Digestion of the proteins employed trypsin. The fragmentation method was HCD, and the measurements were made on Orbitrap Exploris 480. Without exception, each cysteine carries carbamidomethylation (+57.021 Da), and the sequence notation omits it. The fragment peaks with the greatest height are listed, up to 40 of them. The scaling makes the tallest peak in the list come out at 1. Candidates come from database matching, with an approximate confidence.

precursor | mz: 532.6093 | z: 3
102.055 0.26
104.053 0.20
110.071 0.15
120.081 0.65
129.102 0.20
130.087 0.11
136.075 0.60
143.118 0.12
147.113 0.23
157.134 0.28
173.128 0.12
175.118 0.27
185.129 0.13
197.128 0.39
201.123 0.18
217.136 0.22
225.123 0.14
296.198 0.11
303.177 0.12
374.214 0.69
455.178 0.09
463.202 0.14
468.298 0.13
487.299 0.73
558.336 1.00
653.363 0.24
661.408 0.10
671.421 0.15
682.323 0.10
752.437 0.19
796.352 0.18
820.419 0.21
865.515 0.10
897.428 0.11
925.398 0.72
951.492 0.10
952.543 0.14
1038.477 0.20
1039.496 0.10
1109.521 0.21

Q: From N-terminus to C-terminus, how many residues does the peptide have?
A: It has 14 residues.

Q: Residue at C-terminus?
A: Arginine (R)

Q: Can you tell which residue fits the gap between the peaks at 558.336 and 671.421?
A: Spacing 113.085 -> leucine or isoleucine (L/I), residue mass 113.084.

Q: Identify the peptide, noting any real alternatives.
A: {"[-17.0265]-QLDDARNELAIAQR": "near certain, 99%"}

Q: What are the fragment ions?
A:
y1: 175.118
y2: 303.177
y3: 374.214
y4: 487.299
y5: 558.336
y6: 671.421
b2: 225.123
b4: 455.178
b6: 682.323
b7: 796.352
b8: 925.398
b8^2+: 463.202
b9: 1038.477
b10: 1109.521
a2: 197.128
internal LA-CO: 157.134
internal LA: 185.129
imm E: 102.055

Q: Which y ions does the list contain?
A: y1, y2, y3, y4, y5 and y6.

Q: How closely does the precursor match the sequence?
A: The error is -0.2 ppm, given a calculated m/z of 532.6094.

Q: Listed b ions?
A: b2, b4, b6, b7, b8, b9 and b10.

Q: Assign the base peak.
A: What appears at m/z 558.336 is y5, namely the last 5 residues (AIAQR), charge 1+.